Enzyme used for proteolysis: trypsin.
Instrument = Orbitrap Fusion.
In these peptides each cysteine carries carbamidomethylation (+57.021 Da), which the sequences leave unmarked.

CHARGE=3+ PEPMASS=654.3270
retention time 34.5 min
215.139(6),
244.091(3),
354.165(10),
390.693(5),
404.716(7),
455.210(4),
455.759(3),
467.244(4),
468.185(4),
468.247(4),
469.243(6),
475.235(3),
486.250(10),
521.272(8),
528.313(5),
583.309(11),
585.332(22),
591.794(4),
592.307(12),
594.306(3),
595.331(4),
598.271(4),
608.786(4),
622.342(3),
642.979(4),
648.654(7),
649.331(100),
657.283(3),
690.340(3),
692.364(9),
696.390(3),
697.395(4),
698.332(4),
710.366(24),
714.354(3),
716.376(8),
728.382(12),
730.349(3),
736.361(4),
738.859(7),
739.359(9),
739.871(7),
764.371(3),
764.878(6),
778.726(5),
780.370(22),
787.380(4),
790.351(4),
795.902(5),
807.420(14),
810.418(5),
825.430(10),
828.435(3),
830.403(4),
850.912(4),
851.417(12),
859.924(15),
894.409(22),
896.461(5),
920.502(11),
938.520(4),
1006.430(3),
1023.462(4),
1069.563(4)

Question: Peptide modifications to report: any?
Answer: Yes. Modification entry: oxidation on M15.

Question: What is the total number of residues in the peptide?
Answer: The peptide has 17 residues.

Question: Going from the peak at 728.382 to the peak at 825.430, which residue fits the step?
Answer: The spacing comes out at 97.048. That corresponds to proline (P), residue mass 97.053.

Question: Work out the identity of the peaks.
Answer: y4 at 521.272, y5 +A at 592.307, y6 +G at 649.331, y7 +M at 780.370, y7++ at 390.693, y8 +N at 894.409, y9 +E at 1023.462, y13++ at 738.859, y15++ +EL at 859.924, b6 at 728.382, b7 +P at 825.430, b8 +L at 938.520, y5-CH4SO at 528.313, y6-CH4SO at 585.332, y7-CH4SO at 716.376, y9-NH3 at 1006.430, y11-NH3++ at 608.786, y13-NH3++ at 730.349, y15-H2O++ at 850.912, y15-NH3++ at 851.417, b3-H2O at 354.165, b4-H2O at 467.244, b6-H2O at 710.366, b7-H2O at 807.420, b8-H2O at 920.502, a2 at 215.139, precursor-NH3+++ at 648.654, int EN at 244.091, int DPLE at 455.210, int ELKD at 486.250, y13++ iso1 at 739.359

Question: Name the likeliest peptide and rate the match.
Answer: EIELKDPLENMGAQM(+15.99)VK [firm, 99%]

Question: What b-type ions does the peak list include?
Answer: b6, b7 and b8.